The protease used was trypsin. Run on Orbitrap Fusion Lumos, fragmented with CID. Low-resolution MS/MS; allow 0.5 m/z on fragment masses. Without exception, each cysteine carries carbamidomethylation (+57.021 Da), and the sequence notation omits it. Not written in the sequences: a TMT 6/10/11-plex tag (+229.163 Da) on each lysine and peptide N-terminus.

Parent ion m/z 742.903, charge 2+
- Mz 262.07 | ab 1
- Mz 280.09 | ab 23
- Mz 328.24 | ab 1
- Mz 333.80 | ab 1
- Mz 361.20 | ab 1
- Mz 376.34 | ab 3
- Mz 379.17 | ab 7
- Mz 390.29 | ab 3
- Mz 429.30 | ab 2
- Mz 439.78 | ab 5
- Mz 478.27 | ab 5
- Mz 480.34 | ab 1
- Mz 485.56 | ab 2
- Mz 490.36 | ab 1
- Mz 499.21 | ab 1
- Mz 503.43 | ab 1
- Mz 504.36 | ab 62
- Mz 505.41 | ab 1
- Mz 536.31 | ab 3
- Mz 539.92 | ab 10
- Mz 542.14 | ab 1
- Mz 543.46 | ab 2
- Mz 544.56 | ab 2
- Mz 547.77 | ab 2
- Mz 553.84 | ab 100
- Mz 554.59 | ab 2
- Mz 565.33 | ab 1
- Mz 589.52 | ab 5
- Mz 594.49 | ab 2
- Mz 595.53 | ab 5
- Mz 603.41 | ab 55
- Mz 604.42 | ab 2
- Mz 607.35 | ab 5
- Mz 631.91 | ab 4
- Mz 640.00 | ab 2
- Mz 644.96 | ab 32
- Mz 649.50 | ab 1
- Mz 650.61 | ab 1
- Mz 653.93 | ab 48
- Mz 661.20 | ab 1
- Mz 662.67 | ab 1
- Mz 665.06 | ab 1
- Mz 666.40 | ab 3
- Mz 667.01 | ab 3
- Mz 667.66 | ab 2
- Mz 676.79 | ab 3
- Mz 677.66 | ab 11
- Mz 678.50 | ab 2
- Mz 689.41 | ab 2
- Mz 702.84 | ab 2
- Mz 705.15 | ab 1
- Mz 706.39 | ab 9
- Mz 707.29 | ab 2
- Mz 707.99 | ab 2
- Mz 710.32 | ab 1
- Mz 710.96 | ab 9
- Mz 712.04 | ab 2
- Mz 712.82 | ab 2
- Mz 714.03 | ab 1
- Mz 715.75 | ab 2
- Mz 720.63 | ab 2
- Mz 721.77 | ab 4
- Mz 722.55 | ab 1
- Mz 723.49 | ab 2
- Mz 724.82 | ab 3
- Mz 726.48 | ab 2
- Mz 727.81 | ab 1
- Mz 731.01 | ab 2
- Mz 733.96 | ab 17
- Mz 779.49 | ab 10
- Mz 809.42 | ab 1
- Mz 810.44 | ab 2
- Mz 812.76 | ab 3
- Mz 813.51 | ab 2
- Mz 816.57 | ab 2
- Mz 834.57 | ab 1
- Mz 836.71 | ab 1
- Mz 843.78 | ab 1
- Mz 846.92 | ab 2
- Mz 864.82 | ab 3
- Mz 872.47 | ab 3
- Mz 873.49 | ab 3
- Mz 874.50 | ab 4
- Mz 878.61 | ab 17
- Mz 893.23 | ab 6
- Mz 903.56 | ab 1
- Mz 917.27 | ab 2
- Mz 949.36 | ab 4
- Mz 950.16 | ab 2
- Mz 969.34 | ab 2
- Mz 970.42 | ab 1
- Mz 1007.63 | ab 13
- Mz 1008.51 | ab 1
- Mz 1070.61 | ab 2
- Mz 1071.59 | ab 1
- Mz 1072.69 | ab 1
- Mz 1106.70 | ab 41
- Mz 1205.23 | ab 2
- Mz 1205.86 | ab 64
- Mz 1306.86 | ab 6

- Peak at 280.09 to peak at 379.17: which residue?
  Difference 99.08, in line with valine (V) (residue mass 99.07).

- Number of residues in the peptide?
  Peptide length = 11 residues.

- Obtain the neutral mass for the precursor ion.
  In daltons, 1483.791, from (m/z − 1.00728) × 2.

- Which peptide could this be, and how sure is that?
  LHDAIVEVVTC
Confidence: 99%
Could also be: nothing close

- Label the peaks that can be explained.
  553.84 b8(2+), 1205.86 b9, 504.36 b7(2+), 603.41 b9(2+), 653.93 b10(2+), 1106.70 b8, 644.96 b10-H2O(2+), 280.09 y2, 878.61 b6, 733.96 parent-H2O(2+), 1007.63 b7, 779.49 b5, 706.39 y6, 379.17 y3, 1306.86 b10, 607.35 y5, 595.53 b3, 478.27 y4, 666.40 b4, 872.47 y8-H2O, 707.29 y6 iso1, 1008.51 b7 iso1

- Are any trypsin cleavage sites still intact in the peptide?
  None were missed.

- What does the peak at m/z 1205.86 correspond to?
  You are looking at b9 at m/z 1205.86, which corresponds to the first 9 residues (LHDAIVEVV), charge 1+.

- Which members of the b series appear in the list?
  b3, b4, b5, b6, b7, b8, b9 and b10.